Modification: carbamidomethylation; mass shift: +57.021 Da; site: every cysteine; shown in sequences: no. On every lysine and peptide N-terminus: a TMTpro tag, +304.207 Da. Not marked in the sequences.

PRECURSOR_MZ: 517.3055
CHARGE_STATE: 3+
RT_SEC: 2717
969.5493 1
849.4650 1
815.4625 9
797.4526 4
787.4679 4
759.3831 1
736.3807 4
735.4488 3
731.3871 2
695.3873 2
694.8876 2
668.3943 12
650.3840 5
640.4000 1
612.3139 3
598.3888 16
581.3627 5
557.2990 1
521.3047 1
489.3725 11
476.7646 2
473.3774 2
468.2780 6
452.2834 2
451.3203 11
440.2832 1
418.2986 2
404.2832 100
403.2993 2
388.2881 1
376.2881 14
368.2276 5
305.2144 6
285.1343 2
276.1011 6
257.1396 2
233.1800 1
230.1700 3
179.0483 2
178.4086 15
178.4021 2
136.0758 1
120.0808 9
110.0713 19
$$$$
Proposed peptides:
  YLSFHFK (prob. 99%)
Modified residues: only the fixed ones; Theoretical neutral mass: 1548.8950 Da; Error: -0.2 ppm; Matched intensity: 40%; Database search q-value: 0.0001; Neutral mass: 1548.895 Da; Residues the ladder does not order: none
Fragment ions: 110.0713 Imm-H, 120.0808 Imm-F, 136.0758 Imm-Y, 305.2144 whole tag, 368.2276 y3++, 440.2832 a1, 451.3203 y1, 468.2780 b1, 476.7646 b5++, 581.3627 b2, 598.3888 y2, 640.4000 a3, 650.3840 b3-H2O, 668.3943 b3, 735.4488 y3, 787.4679 a4, 797.4526 b4-H2O, 815.4625 b4, 969.5493 y5

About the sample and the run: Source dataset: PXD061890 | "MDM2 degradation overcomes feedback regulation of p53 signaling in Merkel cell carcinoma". The sample was prepared from Homo sapiens. The protein sample was treated with trypsin for digestion. These are HCD spectra acquired on Orbitrap Fusion Lumos.